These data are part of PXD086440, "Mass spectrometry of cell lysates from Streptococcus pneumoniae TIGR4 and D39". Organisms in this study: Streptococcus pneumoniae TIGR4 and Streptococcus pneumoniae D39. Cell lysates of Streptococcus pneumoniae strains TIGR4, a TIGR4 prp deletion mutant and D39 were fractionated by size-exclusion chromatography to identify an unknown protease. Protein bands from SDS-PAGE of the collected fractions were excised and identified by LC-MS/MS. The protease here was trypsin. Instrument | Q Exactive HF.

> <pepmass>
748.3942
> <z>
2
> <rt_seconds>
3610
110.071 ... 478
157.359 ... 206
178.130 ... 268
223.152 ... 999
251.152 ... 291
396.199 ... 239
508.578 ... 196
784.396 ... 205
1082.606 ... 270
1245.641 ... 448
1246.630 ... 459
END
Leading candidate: HIYGIQFHPEVR
Conf.: low, 60%
Peaks accounted for:
110.071  immonium H
223.152  a2
251.152  b2
396.199  b3-H2O
784.396  y6
1245.641  y10